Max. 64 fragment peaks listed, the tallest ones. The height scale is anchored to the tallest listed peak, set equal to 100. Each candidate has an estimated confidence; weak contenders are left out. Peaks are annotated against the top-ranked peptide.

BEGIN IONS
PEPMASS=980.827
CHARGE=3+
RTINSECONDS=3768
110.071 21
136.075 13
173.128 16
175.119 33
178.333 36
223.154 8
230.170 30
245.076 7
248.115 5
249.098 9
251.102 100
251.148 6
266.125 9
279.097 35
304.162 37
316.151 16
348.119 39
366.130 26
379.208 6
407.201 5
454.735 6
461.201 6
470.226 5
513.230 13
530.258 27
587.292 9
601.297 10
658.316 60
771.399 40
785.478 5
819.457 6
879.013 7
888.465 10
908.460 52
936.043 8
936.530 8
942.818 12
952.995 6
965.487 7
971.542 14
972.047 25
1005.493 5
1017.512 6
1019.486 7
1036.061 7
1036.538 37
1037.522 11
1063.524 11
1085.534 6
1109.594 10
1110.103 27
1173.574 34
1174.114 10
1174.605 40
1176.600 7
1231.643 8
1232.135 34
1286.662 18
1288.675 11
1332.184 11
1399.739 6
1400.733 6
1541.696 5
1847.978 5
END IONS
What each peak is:
175.119 → y1 +R
304.162 → y2 +E
530.258 → y4 +PE
601.297 → y5 +A
658.316 → y6 +G
771.399 → y7 +L
908.460 → y8 +H
454.735 → y8 2+
1036.538 → y9 +Q
1173.574 → y10 +H
587.292 → y10 2+
1286.662 → y11 +L
1399.739 → y12 +I
879.013 → y13 2+ +K[+229.1629]
936.043 → y14 2+ +N
971.542 → y15 2+ +A
1036.061 → y16 2+ +E
1109.594 → y17 2+ +F
1174.114 → y18 2+ +E
1231.643 → y19 2+ +D
279.097 → b2 +DY
366.130 → b3 +S
952.995 → b14 2+
1085.534 → b16 2+ +QH
513.230 → y4-NH3
1019.486 → y9-NH3
348.119 → b3-H2O
461.201 → b4-H2O
251.102 → a2
223.154 → LH-CO internal
245.076 → DE internal
251.148 → LH internal
266.125 → HQ internal
316.151 → SLD internal
379.208 → LHQ internal
110.071 → H immonium
136.075 → Y immonium
230.170 → cleaved tag
972.047 → y15 2+ 13C
1110.103 → y17 2+ 13C
1400.733 → y12 13C
Likeliest peptide: DYSLDEFEANK[+229.1629]ILHQHLGAPEER (99%)
Modified residues: a TMT 6/10/11-plex tag on K11; Chemical formula: C127[13C]4H199N34[15N]O42; Calculated monoisotopic mass: 2939.4616 Da; Backbone bonds with an ion: 20 of 22; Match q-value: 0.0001; Taxon: Homo sapiens; Neutral mass: 2939.459 Da

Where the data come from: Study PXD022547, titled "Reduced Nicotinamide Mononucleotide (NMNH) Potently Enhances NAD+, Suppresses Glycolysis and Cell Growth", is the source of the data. The sample analysed here came from Homo sapiens. The sample: material: cultured cells. Enzyme: trypsin. Instrument: Orbitrap Fusion Lumos; fragmentation: HCD.